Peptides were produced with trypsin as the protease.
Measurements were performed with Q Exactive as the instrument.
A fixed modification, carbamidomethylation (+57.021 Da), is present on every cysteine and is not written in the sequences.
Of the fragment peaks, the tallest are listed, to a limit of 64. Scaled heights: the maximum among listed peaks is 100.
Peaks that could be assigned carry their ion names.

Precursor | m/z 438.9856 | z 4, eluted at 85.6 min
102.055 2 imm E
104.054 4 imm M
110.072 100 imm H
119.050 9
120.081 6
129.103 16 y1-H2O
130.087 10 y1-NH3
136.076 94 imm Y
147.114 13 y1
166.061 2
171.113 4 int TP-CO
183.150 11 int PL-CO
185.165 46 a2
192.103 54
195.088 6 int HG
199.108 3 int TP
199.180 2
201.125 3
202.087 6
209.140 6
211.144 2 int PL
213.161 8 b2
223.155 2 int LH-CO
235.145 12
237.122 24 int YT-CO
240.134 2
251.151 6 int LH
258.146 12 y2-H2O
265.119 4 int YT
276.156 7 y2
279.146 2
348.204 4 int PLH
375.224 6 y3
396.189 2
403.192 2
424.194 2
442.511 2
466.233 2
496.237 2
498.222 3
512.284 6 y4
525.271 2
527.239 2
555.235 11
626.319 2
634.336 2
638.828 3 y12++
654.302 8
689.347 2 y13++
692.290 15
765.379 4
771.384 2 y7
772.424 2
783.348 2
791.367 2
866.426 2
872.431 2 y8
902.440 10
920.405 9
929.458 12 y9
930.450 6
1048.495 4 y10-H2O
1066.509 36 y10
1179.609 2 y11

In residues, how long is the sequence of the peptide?
Length: 16 residues.

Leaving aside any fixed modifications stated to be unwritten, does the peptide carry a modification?
No, none to report.

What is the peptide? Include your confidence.
  IVYTPLHGTGAMHVEK (0.99)

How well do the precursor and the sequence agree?
Since the calculated m/z is 438.9830, the error works out to +5.9 ppm.

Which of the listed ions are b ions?
b2.

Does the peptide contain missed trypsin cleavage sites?
Count: 0.